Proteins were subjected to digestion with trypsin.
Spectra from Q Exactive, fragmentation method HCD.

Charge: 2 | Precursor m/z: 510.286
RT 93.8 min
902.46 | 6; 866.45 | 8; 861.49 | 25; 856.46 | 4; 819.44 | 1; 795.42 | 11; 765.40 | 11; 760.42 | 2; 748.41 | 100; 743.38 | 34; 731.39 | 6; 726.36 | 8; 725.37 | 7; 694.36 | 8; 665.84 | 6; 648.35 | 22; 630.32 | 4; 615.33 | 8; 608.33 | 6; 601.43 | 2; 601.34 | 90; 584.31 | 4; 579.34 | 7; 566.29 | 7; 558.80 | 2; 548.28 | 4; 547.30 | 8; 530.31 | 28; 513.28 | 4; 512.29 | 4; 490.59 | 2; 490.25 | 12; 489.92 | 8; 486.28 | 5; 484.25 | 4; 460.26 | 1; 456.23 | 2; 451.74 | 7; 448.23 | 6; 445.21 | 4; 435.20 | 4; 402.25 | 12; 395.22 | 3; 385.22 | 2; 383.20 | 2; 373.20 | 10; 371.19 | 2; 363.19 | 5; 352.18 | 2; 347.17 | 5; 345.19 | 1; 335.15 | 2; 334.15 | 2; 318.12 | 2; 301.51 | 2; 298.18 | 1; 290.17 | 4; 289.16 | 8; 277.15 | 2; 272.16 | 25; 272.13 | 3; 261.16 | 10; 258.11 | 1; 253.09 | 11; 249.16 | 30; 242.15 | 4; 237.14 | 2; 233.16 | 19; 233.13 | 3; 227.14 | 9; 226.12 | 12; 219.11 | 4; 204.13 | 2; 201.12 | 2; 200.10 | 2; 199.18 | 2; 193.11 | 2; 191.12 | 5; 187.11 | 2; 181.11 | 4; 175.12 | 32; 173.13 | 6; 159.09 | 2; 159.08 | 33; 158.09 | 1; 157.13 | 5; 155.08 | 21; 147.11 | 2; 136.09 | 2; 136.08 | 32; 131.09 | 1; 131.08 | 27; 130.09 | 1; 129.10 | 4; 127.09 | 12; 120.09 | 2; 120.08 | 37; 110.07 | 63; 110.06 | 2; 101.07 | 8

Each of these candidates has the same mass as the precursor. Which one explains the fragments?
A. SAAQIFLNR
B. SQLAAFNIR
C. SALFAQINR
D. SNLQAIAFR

Answer C: SALFAQINR. Match counts for b and y ions: 5 for A, 2 for B, 9 for C and 1 for D.

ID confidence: very strong
Ion assignments: {"101.07": "Q immonium", "120.08": "F immonium", "131.08": "a2", "158.09": "y1-17", "159.08": "b2", "175.12": "y1", "191.12": "FA-28 internal", "200.10": "AQ internal", "219.11": "FA internal", "233.16": "LF-28 internal", "242.15": "QI internal", "261.16": "LF internal", "272.13": "y2-17", "272.16": "b3", "289.16": "y2", "347.17": "FAQ internal", "385.22": "y3-17", "402.25": "y3", "460.26": "LFAQ internal", "512.29": "y4-18", "513.28": "y4-17", "530.31": "y4", "584.31": "y5-17", "601.34": "y5", "731.39": "y6-17", "748.41": "y6", "861.49": "y7"}